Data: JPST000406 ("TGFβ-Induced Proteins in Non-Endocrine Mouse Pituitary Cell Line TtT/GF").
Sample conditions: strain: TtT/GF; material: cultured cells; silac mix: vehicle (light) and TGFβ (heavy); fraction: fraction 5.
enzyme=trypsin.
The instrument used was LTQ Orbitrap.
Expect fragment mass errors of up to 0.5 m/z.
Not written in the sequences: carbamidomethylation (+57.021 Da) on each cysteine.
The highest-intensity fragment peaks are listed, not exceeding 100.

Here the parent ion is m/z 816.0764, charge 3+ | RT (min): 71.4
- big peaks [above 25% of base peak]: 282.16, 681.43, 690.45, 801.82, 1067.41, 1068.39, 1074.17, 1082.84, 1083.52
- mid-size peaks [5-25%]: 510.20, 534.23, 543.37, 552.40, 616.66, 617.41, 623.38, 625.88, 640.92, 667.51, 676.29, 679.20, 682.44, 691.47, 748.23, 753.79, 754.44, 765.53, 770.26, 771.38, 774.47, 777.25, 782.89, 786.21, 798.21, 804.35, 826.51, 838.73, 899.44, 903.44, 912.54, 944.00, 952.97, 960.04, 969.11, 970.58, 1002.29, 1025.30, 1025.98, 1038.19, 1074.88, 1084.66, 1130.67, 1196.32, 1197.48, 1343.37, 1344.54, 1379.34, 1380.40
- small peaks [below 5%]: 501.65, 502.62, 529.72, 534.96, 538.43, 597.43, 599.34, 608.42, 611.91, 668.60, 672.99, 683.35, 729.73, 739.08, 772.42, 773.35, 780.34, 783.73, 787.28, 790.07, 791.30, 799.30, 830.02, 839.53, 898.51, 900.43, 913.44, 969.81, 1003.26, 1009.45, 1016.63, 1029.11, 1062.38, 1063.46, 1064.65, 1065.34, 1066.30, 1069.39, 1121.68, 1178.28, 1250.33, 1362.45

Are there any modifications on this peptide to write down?
Yes, it is modified: a heavy SILAC label on R22.

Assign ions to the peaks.
282.16 → y2
510.20 → y4
623.38 → y5
770.26 → y6
899.44 → y7
1067.41 → y9
534.23 → y9²⁺
1196.32 → y10
1343.37 → y11
952.97 → y16²⁺
1009.45 → y17²⁺
1038.19 → y18²⁺
1130.67 → y20²⁺
679.20 → b7
1002.29 → b10
552.40 → b11²⁺
1250.33 → b12
625.88 → b12²⁺
1379.34 → b13
690.45 → b13²⁺
774.47 → b15²⁺
838.73 → b16²⁺
912.54 → b17²⁺
969.11 → b18²⁺
1025.98 → b19²⁺
1082.84 → b20²⁺
616.66 → b12-H2O²⁺
681.43 → b13-H2O²⁺
1074.17 → b20-H2O²⁺
771.38 → y6 isotope
900.43 → y7 isotope
1003.26 → b10 isotope
1068.39 → y9 isotope
1197.48 → y10 isotope
1344.54 → y11 isotope
1380.40 → b13 isotope

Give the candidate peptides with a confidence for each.
VSGQGLHEGHTFEPAEFIIDTR(+6) (very high)

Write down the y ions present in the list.
y2, y4, y5, y6, y7, y9, y10, y11, y16, y17, y18 and y20.

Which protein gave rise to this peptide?
Filamin-A (Flna, Q8BTM8), residues 2052 to 2073.